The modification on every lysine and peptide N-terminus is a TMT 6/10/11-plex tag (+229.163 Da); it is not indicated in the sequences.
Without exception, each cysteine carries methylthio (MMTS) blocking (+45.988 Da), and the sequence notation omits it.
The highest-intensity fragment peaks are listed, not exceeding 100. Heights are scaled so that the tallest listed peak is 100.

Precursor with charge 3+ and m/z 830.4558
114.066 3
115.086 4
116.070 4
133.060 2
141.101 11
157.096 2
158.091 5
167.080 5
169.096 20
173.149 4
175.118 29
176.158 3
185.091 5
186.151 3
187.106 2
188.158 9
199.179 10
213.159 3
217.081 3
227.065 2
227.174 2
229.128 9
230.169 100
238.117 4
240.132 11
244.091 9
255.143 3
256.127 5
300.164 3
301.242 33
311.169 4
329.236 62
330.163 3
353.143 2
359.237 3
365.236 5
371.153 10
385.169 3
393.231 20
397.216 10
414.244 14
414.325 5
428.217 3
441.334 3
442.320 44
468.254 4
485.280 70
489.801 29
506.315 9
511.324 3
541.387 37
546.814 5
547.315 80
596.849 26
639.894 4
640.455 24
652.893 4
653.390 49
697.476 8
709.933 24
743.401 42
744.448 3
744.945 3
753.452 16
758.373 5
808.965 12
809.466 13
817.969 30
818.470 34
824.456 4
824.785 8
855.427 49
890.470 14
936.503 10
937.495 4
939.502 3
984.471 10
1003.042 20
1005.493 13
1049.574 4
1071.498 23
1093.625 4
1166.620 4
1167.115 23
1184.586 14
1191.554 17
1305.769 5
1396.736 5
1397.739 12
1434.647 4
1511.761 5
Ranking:
* YIKDDVILSEPSADAPAAR (prob. 0.99)
Modifications: only the fixed ones
Formula: C105[13C]8H183N25[15N]2O35
Monoisotopic mass: 2488.3579 Da
Precursor mass error: -4.9 ppm
Explained intensity: 66%
Backbone bonds with an ion: 13 of 18
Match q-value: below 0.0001
Protein: Integral membrane protein 2B (Itm2b, Q5XIE8)
Observed mass: 2488.346 Da
Matched peaks:
141.101: int AP-CO
157.096: int PS-CO
158.091: y1-NH3
167.080: int PS-H2O
169.096: int AP
175.118: y1
185.091: int PS
199.179: int IL-CO
213.159: int VI
217.081: int SE
227.174: int IL
229.128: y2-NH3
230.169: cleaved tag
238.117: int PSA-H2O
240.132: int APA
256.127: int PSA
300.164: y3-NH3
311.169: int APAA
330.163: int LSE
365.236: a1
371.153: int PSAD
385.169: int EPSA
393.231: b1
397.216: y4-NH3
414.244: y4
428.217: y9++
468.254: y5-NH3
485.280: y5
489.801: b4++
506.315: b2
547.315: b5++
596.849: b6++
653.390: b7++
709.933: b8++
744.448: b9-H2O++
744.945: b9-H2O++ isotope
753.452: b9++
758.373: y8
808.965: b10-H2O++
809.466: b10-H2O++ isotope
817.969: b10++
818.470: b10++ isotope
824.456: precursor-H2O+++
824.785: precursor-NH3+++
855.427: y9
984.471: y10
1003.042: b14++
1071.498: y11
1093.625: b5
1184.586: y12
1305.769: b7
1396.736: y14
1511.761: y15

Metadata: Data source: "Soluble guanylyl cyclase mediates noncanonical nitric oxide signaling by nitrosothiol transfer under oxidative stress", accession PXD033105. The study covers Mus musculus and Rattus norvegicus. The proteins were cleaved with trypsin. Data were collected on Q Exactive HF.